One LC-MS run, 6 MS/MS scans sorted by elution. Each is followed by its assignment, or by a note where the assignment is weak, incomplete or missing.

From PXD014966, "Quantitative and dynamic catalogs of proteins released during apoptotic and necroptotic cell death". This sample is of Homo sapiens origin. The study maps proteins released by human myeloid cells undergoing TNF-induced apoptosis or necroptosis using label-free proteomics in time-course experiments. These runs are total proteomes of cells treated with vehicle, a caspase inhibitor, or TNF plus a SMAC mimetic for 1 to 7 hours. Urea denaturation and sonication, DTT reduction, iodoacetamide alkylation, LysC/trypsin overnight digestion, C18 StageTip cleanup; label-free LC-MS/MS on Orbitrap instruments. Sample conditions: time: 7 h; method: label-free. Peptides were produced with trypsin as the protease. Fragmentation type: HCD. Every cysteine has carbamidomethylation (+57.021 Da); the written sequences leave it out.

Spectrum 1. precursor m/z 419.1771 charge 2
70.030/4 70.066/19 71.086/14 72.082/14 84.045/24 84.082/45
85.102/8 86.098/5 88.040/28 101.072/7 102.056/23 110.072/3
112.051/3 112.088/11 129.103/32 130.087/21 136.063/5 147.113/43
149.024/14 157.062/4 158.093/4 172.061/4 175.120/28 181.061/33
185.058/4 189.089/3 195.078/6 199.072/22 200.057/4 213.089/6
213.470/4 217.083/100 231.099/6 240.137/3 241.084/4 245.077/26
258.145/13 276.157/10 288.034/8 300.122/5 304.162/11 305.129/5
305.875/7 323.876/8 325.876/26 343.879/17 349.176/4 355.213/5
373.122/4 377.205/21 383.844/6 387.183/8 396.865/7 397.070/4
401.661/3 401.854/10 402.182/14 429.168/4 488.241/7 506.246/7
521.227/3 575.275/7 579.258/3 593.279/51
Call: DESETEK
Estimated confidence: 0.85
Also possible: -
Modifications: none | Protein match: Protein RCC2 (RCC2, Q9P258) | Residues: 502-508
Assignments: 147.113 -> y1 | 276.157 -> y2 | 377.205 -> y3 | 506.246 -> y4 | 593.279 -> y5 | 245.077 -> b2 | 129.103 -> y1-H2O | 130.087 -> y1-NH3 | 258.145 -> y2-H2O | 488.241 -> y4-H2O | 88.040 -> a1 | 217.083 -> a2 | 84.045 -> imm E-H2O | 84.082 -> imm K-NH3 | 102.056 -> imm E

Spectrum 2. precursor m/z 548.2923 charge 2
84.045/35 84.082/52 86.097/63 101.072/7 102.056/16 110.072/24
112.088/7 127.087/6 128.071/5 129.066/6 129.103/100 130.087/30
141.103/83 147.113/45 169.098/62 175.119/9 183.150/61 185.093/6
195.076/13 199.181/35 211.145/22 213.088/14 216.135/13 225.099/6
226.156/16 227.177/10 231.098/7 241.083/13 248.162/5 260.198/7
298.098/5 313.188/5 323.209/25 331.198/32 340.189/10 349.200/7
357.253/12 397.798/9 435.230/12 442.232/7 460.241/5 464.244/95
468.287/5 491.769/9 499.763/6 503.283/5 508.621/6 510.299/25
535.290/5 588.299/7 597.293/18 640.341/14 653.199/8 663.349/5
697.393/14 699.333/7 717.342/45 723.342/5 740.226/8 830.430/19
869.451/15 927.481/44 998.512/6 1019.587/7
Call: unknown

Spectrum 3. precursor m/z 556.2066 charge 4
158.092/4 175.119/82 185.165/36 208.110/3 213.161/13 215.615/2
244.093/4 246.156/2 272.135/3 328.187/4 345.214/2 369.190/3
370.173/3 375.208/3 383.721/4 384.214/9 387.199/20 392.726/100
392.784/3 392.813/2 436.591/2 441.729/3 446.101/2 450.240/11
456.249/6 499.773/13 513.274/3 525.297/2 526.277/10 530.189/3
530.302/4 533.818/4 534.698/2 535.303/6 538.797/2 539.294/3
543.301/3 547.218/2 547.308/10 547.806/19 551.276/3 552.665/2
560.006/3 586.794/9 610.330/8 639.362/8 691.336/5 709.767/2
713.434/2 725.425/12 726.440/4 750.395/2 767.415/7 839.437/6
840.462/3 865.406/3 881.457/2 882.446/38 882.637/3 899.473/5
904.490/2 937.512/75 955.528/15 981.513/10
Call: unidentified

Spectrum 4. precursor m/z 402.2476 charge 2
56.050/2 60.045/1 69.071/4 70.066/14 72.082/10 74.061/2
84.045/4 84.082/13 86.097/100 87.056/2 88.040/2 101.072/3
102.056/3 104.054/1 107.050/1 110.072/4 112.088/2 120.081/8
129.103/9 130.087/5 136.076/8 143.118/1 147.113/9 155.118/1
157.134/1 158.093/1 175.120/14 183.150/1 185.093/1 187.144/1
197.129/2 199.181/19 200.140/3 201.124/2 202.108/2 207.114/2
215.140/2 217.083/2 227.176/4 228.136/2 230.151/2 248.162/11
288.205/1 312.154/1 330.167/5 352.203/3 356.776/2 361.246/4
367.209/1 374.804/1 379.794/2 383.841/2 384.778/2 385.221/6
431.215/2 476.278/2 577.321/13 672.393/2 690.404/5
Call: LLTESLK
Estimated confidence: 0.40
Also possible: IESLITK (confidence 0.15)
The fragments do not clearly separate these candidates.
Assignments for the first candidate: 147.113 -> y1 | 476.278 -> y4 | 577.321 -> y5 | 690.404 -> y6 | 227.176 -> b2 | 129.103 -> y1-H2O | 130.087 -> y1-NH3 | 672.393 -> y6-H2O | 199.181 -> a2 | 187.144 -> LT-CO internal | 197.129 -> LT-H2O internal | 201.124 -> SL internal | 215.140 -> LT internal | 217.083 -> ES internal | 312.154 -> ESL-H2O internal | 330.167 -> ESL internal | 431.215 -> LTES internal | 60.045 -> imm S | 74.061 -> imm T | 84.045 -> imm E-H2O | 84.082 -> imm K-NH3 | 86.097 -> imm L/I | 102.056 -> imm E

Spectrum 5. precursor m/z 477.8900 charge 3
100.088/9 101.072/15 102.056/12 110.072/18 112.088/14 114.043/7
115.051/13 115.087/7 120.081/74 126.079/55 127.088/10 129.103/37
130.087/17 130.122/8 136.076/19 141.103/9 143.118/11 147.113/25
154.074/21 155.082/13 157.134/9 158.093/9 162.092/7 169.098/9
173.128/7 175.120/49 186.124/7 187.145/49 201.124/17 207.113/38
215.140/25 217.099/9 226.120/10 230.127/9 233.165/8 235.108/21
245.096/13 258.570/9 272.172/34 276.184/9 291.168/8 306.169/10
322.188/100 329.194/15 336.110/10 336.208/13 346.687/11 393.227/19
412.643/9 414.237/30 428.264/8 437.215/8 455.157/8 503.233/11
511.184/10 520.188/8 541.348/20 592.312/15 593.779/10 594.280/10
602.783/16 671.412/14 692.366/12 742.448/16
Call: none found

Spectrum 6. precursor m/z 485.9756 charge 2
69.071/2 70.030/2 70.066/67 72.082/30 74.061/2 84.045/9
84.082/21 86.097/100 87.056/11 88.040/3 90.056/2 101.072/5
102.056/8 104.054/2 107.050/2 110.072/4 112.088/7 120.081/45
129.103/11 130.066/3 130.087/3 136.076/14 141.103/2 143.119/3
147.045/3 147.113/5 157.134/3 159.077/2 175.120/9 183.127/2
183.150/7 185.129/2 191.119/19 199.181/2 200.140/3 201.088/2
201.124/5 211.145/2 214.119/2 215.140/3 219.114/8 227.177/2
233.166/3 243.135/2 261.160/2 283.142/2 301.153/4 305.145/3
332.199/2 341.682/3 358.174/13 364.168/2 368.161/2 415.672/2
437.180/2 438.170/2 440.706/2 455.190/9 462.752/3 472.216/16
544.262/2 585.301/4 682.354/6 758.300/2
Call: no reliable match